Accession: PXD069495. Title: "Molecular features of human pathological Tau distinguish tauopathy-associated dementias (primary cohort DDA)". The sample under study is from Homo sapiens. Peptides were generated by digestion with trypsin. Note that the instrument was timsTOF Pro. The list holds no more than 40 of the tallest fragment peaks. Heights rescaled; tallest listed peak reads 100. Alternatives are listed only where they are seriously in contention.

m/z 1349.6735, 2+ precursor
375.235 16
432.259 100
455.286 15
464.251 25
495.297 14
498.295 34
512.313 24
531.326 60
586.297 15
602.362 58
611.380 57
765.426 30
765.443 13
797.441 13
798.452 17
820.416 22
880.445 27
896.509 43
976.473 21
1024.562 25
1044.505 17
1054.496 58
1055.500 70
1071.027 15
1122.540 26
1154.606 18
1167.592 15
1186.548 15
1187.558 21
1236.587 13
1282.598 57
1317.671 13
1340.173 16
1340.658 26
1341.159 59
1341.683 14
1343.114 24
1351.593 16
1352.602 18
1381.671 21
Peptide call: ILVEGVGEVQ[Deamidated]EYVDIC[Propionamide]DYAVGLSR
Match confidence: 0.75
Next best: ILVEGVGEVQEYVDIC[Propionamide]DYAVGLSR via the M+1 peak (0.10)
Source protein: Alpha-aminoadipic semialdehyde dehydrogenase (ALDH7A1, P49419) | Location: 139-162 | Organism: Homo sapiens | Precursor neutral mass: 2697.332 Da
Peak identities under the best match:
- 375.235: y(3)
- 432.259: y(4)
- 455.286: b(4)
- 512.313: b(5)
- 531.326: y(5)
- 602.362: y(6)
- 611.380: b(6)
- 765.426: y(7)
- 797.441: b(8)
- 880.445: y(8)
- 896.509: b(9)
- 1054.496: y(9)
- 1055.500: y(9) isotope
- 1122.540: y(20)++
- 1154.606: b(11)
- 1167.592: y(10)
- 1236.587: y(22)++
- 1282.598: y(11)
- 1317.671: b(12)
- 1340.658: precursor-H2O++
- 1341.159: precursor-NH3++
- 1381.671: y(12)